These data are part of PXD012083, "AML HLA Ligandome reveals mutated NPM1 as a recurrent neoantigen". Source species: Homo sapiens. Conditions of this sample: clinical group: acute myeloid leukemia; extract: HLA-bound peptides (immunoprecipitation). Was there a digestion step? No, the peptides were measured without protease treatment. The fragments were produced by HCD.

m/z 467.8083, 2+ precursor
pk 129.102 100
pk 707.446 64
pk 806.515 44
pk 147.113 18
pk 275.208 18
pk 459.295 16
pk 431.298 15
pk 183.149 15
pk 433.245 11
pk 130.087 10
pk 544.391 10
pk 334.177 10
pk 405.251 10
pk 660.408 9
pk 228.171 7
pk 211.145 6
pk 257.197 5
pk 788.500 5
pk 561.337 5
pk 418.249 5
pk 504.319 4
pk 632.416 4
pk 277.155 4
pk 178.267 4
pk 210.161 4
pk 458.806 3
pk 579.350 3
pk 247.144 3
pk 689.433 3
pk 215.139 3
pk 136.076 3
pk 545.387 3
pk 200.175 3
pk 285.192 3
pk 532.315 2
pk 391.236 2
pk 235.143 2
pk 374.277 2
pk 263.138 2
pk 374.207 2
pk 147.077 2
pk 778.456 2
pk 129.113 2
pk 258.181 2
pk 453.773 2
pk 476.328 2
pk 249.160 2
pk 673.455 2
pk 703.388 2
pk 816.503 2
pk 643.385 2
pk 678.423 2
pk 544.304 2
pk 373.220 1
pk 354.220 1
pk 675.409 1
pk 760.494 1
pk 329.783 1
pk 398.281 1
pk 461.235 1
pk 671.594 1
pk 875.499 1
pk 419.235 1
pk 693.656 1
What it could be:
  KVYLGVKK (almost certain)
Modifications: none
Share of listed intensity explained: 81%
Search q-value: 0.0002
From protein: Arf-GAP with Rho-GAP domain, ANK repeat and PH domain-containing protein 1 (ARAP1, Q96P48)
Residues: 1343-1350
Protein's organism: Homo sapiens
Observed mass: 933.602 Da
Interpreted peaks:
129.102: y1-H2O
130.087: y1-NH3
136.076: immonium Y
147.113: y1
200.175: a2
210.161: b2-H2O
211.145: b2-NH3
228.171: b2
235.143: internal VY-CO
249.160: internal YL-CO
257.197: y2-H2O
258.181: y2-NH3
263.138: internal VY
275.208: y2
277.155: internal YL
285.192: internal GVK
334.177: internal YLG
373.220: b3-H2O
374.207: b3-NH3
374.277: y3
391.236: b3
431.298: y4
433.245: internal VYLG
458.806: parent-H2O 2+
459.295: parent-NH3 2+
504.319: b4
561.337: b5
632.416: a6
643.385: b6-NH3
660.408: b6
707.446: y6
788.500: b7
806.515: y7